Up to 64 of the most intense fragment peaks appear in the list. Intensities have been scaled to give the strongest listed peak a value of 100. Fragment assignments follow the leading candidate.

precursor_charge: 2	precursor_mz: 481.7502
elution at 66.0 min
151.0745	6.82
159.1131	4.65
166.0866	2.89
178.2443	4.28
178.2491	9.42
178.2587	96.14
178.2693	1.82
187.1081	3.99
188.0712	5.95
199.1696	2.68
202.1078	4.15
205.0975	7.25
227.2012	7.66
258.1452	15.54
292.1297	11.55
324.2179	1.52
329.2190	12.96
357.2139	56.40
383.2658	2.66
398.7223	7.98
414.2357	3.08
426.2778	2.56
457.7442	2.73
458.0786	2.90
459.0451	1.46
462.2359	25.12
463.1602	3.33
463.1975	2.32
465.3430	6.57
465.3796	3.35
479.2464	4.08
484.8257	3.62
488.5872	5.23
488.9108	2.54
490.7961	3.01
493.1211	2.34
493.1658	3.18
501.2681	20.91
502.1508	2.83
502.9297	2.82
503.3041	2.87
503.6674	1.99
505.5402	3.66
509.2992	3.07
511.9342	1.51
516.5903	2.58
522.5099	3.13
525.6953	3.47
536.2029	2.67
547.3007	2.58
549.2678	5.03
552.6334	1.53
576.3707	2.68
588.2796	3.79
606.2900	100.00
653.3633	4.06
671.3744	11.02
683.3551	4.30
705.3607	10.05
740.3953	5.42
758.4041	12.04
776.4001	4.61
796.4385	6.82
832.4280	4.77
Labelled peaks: a2 = 159.1131 | b2 = 187.1081 | y1 = 205.0975 | b3 = 258.1452 | y2 = 292.1297 | a4 = 329.2190 | b4 = 357.2139 | b5 = 414.2357 | y4 = 462.2359 | b6 = 501.2681 | y5 = 549.2678 | y6-H2O = 588.2796 | y6 = 606.2900 | b8-H2O = 653.3633 | b8 = 671.3744 | y7 = 705.3607 | b9-H2O = 740.3953 | b9 = 758.4041 | y8 = 776.4001
Top candidate: SVAVGSGLSW (confidence 99%)
Calculated mass: 961.4869 Da
Error: -1.1 ppm
Intensity explained: 55%
Backbone bonds with an ion: 7 of 9
Protein match: Nucleoporin Nup37 (NUP37, Q8NFH4)
Protein's organism: Homo sapiens
Neutral mass: 961.486 Da
Stretches of unproven order: S1-V2, G7-L8

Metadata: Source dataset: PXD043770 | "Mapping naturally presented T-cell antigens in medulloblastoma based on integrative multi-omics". The biological material was derived from Homo sapiens. The sample: material: brain tumor tissue; clinical group: medulloblastoma; extract: HLA class I immunoprecipitation (W6/32). The analysis was done without digesting the sample with a protease. The instrument was Orbitrap Fusion Lumos, and the fragmentation method was CID.